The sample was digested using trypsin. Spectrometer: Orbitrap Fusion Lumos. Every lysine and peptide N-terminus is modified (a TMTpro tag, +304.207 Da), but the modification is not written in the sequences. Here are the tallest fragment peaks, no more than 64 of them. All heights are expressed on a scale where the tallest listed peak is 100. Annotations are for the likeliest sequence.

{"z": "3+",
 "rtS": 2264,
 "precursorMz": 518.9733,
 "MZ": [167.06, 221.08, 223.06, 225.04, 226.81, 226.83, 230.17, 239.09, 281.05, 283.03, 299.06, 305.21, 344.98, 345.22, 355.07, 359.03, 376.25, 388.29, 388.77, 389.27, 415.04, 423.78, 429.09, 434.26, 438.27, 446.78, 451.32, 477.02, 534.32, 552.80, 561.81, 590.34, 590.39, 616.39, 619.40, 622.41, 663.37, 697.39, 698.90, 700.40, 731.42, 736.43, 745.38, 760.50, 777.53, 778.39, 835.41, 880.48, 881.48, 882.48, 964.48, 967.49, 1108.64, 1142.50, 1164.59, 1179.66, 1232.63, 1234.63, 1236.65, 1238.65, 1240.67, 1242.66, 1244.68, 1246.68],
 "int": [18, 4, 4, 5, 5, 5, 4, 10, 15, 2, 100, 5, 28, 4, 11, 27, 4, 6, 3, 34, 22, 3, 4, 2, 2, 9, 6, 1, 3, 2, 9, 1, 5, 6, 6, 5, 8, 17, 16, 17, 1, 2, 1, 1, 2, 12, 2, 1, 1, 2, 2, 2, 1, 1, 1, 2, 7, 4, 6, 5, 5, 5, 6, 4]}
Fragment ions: 451.32 -> y_1, 777.53 -> y_4, 389.27 -> y_4²⁺, 446.78 -> y_5²⁺, 1108.64 -> y_7, 1179.66 -> y_8, 590.34 -> y_8²⁺, 376.25 -> b_1, 534.32 -> b_3, 663.37 -> b_4, 778.39 -> b_5, 835.41 -> b_6, 552.80 -> b_8²⁺, 590.39 -> y_2-NH3, 760.50 -> y_4-NH3, 438.27 -> y_5-NH3²⁺, 305.21 -> tag ion
Potential peptides:
1. AASEN[Deamidated]GIRK (confidence 99%)
PTMs: deamidation on N5
Matched intensity: 19%
Bond coverage: 7 of 8
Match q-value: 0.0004
Species: Bdellovibrio bacteriovorus